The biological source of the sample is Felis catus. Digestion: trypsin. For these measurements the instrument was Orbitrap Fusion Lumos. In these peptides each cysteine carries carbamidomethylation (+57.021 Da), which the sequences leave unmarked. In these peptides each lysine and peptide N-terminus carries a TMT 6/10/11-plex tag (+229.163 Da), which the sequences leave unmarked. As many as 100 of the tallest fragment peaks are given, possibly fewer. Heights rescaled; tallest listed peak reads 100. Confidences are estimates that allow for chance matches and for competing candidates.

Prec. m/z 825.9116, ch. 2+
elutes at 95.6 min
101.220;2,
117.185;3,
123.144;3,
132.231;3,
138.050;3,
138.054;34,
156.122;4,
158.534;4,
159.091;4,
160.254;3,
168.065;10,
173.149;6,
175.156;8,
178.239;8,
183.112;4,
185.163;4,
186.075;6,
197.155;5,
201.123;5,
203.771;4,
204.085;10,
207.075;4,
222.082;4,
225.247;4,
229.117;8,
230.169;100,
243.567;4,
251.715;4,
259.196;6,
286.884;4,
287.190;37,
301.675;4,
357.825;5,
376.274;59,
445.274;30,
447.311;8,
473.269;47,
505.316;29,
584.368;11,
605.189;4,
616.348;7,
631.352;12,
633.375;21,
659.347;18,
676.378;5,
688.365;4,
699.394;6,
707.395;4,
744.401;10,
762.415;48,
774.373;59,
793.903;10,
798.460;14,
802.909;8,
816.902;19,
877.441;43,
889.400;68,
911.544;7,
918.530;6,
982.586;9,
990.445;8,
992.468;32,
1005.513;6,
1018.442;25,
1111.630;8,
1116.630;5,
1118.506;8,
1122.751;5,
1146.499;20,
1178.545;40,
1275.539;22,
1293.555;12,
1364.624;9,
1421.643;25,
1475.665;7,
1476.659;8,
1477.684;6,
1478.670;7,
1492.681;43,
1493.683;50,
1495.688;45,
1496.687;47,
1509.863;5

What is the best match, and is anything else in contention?
GWWDDEQEK, probability 99%

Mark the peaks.
imm. W 159.09
whole tag 230.17
a1 259.20
b1 287.19
y1 376.27
a2 445.27
b2 473.27
y2 505.32
y3-NH3 616.35
a3 631.35
y3 633.38
b3 659.35
y4-H2O 744.40
y4 762.42
b4 774.37
p-H2O 2+ 816.90
y5 877.44
b5 889.40
a6 990.45
y6 992.47
b6 1018.44
a7 1118.51
b7 1146.50
y7 1178.55
b8 1275.54
y8 1364.62

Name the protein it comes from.
2-oxoisovalerate dehydrogenase subunit alpha (TMEM91, A0ABI7XAC1), residues 471 to 479.

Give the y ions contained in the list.
y1, y2, y3, y4, y5, y6, y7 and y8.